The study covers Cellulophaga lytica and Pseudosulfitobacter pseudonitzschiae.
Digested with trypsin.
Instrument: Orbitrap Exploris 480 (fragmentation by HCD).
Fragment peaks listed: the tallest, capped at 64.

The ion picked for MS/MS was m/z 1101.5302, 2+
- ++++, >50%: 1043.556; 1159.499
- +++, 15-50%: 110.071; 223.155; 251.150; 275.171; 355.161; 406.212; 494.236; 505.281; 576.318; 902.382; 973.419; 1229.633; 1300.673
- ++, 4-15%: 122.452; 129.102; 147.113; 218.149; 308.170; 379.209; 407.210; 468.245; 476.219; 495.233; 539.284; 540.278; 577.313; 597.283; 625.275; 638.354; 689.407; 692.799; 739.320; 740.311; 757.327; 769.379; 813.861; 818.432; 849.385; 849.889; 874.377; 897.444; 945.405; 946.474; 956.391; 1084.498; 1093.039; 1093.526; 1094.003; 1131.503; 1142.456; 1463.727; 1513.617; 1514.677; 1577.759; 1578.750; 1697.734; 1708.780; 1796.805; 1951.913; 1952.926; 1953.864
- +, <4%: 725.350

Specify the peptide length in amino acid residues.
A total of 21 residues.

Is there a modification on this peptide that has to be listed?
The answer is no.

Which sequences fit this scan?
HIGADMNYAWPGAEIAVMGAK (99%)

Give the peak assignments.
- 1043.556: y11
- 1159.499: b10
- 223.155: a2
- 973.419: b9
- 251.150: b2
- 406.212: y4
- 1229.633: y12
- 275.171: y3
- 355.161: int PGAE
- 1300.673: y13
- 902.382: b8
- 110.071: imm(H)
- 494.236: b5
- 576.318: y6
- 505.281: y5
- 539.284: int PGAEIA
- 739.320: b7
- 1131.503: a10
- 1952.926: y19+i
- 689.407: y7
- 625.275: b6
- 468.245: int PGAEI
- 129.102: y1-18
- 849.889: b16^2+i
- 757.327: b14^2
- 147.113: y1
- 379.209: b4
- 1951.913: y19
- 1463.727: y14
- 218.149: y2
- 956.391: b9-17
- 308.170: b3
- 476.219: b5-18
- 849.385: b16^2
- 597.283: a6

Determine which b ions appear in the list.
b2, b3, b4, b5, b6, b7, b8, b9, b10, b14 and b16.

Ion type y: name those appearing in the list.
y1, y2, y3, y4, y5, y6, y7, y11, y12, y13, y14 and y19.

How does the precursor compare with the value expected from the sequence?
m/z (calc) = 1101.5272; error = +2.8 ppm.

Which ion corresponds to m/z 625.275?
The peak at m/z 625.275 is assigned to b6, which represents the first 6 residues (HIGADM), charge 1+.